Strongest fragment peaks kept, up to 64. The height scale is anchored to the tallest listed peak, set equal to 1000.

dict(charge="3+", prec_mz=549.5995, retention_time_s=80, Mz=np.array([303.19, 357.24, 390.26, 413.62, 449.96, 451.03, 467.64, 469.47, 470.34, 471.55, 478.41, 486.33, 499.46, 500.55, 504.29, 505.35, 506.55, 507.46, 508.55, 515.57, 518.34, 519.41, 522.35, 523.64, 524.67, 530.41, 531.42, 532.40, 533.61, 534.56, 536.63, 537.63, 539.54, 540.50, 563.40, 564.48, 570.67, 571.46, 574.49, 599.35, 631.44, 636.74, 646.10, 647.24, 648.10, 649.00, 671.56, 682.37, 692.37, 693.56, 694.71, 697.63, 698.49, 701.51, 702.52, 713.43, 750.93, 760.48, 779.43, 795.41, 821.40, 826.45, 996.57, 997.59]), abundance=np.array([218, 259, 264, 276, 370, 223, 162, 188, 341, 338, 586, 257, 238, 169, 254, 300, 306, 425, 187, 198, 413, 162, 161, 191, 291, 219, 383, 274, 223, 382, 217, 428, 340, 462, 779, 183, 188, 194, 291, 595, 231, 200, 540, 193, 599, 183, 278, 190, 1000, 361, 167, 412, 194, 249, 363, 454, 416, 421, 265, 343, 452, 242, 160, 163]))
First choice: DQLLENLQ[Deamidated]EGMEVK 99%
Molecular formula: C69H115N17O27S | Calculated mass: 1645.7869 Da | Explained intensity: 36% | Precursor neutral mass: 1645.777 Da | Order not fixed by the main ion series: D1-Q2, M11-E12
Peaks accounted for: b3 or y3-H2O = 357.24; b8-H2O++ = 469.47; b4 = 470.34; b8++ = 478.41; y5 = 563.40; y5 M+1 = 564.48; b10++ = 571.46; b5 = 599.35; y11++ = 646.10; y6 = 692.37; y6 M+1 = 693.56; b12++ = 701.51; y12++ = 702.52; b6 = 713.43; b13++ = 750.93; y7 = 821.40; b7 = 826.45

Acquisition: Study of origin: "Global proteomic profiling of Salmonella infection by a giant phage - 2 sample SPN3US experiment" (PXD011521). Protease: trypsin. Spectra from LTQ Orbitrap Velos. Fragment masses are of low resolution, good to about 0.5 m/z.